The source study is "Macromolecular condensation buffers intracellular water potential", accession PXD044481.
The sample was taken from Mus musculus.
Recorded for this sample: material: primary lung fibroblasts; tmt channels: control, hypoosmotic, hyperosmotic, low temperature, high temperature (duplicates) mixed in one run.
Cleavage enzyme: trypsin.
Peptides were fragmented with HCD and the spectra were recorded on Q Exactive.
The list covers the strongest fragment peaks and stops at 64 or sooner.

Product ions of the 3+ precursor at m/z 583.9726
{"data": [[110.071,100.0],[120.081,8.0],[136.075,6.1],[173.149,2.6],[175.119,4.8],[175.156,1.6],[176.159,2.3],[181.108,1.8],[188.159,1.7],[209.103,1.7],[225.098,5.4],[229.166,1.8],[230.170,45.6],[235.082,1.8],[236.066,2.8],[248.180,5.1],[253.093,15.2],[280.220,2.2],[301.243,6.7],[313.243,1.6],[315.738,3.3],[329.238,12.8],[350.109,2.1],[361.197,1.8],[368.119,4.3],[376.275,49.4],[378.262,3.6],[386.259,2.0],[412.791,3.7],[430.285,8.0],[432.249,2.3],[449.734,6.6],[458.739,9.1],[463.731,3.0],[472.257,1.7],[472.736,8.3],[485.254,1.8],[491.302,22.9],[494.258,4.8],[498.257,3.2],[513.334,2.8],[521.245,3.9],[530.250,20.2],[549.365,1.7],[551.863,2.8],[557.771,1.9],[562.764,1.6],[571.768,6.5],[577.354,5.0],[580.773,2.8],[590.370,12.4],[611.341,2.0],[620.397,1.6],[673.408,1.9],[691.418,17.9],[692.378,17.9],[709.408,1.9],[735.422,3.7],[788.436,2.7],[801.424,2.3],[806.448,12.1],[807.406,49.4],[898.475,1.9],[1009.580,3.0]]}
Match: (+229.16)-VTFDDHDTVDK(+229.16) 99%
Mods: a TMT 6/10/11-plex tag on the N-terminus and a TMT 6/10/11-plex tag on K11; Mass error: -1.5 ppm; Intensity explained: 80%; Precursor neutral mass: 1748.896 Da; Termini: one end was not made by the enzyme
Ion assignments:
110.071  imm. H
120.081  imm. F
225.098  int. DH-CO
230.170  intact tag
253.093  int. DH
301.243  a1
329.238  b1
368.119  int. DDH
376.275  y1
430.285  b2
463.731  b6-H2O^2
472.257  y6^2
472.736  b6^2
491.302  y2
521.245  b7-H2O^2
530.250  b7^2
571.768  b8-H2O^2
577.354  b3
580.773  b8^2
590.370  y3
673.408  y4-H2O
691.418  y4
692.378  b4
788.436  y5-H2O
806.448  y5
807.406  b5